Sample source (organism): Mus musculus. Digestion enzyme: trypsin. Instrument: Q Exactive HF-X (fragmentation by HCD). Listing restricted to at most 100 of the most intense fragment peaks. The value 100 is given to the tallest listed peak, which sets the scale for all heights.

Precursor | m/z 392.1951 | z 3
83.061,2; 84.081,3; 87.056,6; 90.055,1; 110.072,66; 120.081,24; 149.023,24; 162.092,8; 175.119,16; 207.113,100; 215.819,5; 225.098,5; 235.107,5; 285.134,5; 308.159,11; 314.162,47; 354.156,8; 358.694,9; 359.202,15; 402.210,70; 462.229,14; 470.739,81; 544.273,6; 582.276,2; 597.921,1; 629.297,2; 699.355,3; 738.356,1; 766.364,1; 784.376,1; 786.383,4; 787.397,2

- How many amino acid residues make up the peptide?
  It has 10 residues.

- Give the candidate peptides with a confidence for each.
  SFHSSRNPSR
Reliability: high, 99%

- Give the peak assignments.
  175.119 [y(1)]; 359.202 [y(3)]; 358.694 [y(6)++]; 402.210 [y(7)++]; 470.739 [y(8)++]; 314.162 [y(8)+++]; 544.273 [y(9)++]; 235.107 [b(2)]; 699.355 [y(6)-NH3]; 786.383 [y(7)-NH3]; 462.229 [y(8)-NH3++]; 354.156 [b(3)-H2O]; 207.113 [a(2)]; 225.098 [int. HS]; 285.134 [int. FH]; 87.056 [immonium N]; 110.072 [immonium H]; 120.081 [immonium F]